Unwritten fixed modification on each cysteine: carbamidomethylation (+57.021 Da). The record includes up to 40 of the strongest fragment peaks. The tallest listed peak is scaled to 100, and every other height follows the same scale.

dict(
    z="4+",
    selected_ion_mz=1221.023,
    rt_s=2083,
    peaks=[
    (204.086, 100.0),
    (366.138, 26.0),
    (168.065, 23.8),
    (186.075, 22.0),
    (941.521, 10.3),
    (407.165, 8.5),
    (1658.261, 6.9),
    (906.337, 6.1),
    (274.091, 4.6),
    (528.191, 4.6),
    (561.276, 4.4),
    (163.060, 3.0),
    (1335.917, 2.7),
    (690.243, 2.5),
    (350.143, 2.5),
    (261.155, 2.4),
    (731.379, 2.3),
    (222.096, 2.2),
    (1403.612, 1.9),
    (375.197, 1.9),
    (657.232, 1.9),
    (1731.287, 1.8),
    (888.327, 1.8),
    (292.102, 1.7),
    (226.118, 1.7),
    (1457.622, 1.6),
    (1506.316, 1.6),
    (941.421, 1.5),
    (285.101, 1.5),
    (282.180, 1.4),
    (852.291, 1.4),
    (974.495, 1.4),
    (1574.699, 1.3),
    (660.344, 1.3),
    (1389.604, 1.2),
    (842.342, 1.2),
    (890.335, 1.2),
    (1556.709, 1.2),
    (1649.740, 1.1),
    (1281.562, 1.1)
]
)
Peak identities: nothing assigned
Proposed peptide: not identified
Measured neutral mass: 4880.063 Da

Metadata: Digestion: trypsin. The fragments were produced by HCD.